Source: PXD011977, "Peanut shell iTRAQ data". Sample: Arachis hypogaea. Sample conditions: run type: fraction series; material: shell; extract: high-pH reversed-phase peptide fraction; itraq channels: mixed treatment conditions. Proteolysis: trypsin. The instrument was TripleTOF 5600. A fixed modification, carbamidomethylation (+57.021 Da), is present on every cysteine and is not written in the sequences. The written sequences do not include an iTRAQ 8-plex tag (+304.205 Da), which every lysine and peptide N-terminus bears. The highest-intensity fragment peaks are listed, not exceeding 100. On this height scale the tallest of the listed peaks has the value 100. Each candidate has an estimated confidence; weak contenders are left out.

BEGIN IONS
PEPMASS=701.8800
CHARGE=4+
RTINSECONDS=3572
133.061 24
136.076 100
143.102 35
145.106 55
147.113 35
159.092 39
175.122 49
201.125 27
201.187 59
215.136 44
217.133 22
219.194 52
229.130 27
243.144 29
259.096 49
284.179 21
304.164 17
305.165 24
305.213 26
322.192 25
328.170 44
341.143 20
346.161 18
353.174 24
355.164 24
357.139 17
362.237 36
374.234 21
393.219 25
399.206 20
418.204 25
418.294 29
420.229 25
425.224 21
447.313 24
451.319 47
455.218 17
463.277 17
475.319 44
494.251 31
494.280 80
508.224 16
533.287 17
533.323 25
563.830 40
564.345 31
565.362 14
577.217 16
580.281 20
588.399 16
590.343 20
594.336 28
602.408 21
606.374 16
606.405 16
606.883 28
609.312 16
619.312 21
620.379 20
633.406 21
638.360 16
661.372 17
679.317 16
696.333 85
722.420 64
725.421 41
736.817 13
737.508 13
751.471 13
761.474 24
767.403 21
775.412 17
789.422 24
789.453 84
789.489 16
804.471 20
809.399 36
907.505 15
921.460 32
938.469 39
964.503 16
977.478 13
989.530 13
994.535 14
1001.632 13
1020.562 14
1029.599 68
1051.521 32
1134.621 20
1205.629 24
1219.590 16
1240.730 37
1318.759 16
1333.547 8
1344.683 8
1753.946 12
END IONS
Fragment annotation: 175.122 y1 +R, 322.192 y2 +F, 393.219 y3 +A, 494.280 y4 +T, 696.333 y6 +SD, 809.399 y7 +L, 938.469 y8 +E, 1051.521 y9 +I, 737.508 b1 +K, 1029.599 b3 +YE, 563.830 b4(2+) +P, 620.379 b5(2+) +L, 722.420 b7(2+) +FG, 1753.946 b9 +YF, 305.165 y2-17, 679.317 y6-17, 989.530 b11-18(2+), 1001.632 a3, 136.076 imm. Y, 305.213 cleaved tag
Candidates:
* KYEPLFGYFIELSDTAFR - high, 99%
Chemical formula: C120[13C]14H198N28[15N]2O35 | Bond coverage: 13 of 17 | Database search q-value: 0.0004 | Neutral mass: 2803.491 Da